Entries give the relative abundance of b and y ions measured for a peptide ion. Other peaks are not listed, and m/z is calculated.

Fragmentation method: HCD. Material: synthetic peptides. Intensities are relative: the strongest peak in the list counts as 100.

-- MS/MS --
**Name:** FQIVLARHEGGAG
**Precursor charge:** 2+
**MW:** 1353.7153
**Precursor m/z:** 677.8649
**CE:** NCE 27
MZ | Rel. Int. | label
147.0764 | 1.0 | y2
261.1194 | 1.0 | y4
276.1343 | 100.0 | b2
389.2183 | 38.0 | b3
390.1619 | 4.0 | y5
434.2252 | 2.0 | y9^2
483.2876 | 3.0 | b8^2
483.7594 | 5.0 | y10^2
488.2867 | 12.0 | b4
527.2208 | 7.0 | y6
540.3015 | 27.0 | y11^2
547.8089 | 17.0 | b9^2
576.3196 | 9.0 | b10^2
601.3708 | 2.0 | b5
604.3307 | 12.0 | y12^2
604.8304 | 20.0 | b11^2
640.3489 | 22.0 | b12^2
672.4079 | 2.0 | b6
683.3220 | 14.0 | y7
754.3591 | 27.0 | y8
828.5090 | 6.0 | b7
867.4431 | 43.0 | y9
965.5679 | 7.0 | b8
966.5115 | 50.0 | y10
1079.5956 | 50.0 | y11
1094.6106 | 2.0 | b9

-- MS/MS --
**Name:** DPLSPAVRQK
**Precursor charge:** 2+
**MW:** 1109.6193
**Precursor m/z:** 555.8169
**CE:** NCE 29
MZ | Rel. Int. | label
147.1128 | 13.0 | y1
213.0870 | 19.0 | b2
275.1714 | 3.0 | y2
326.1711 | 27.0 | b3
349.7190 | 11.0 | y6^2
393.2350 | 10.0 | y7^2
413.2031 | 31.0 | b4
449.7771 | 6.0 | y8^2
498.3035 | 41.0 | y9^2
698.4308 | 100.0 | y6
785.4628 | 56.0 | y7
898.5469 | 10.0 | y8

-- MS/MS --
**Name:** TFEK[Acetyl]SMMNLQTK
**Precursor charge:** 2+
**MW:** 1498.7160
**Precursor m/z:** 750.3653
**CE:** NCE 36
MZ | Rel. Int. | label
147.1128 | 45.0 | y1
248.1605 | 46.0 | y2
249.1234 | 100.0 | b2
376.2191 | 34.0 | y3
378.1660 | 21.0 | b3
449.1959 | 10.0 | b7^2
489.3031 | 39.0 | y4
548.2715 | 7.0 | b4
603.3461 | 46.0 | y5
734.3865 | 63.0 | y6
865.4270 | 33.0 | y7
952.4590 | 91.0 | y8
1122.5646 | 32.0 | y9
1251.6072 | 21.0 | y10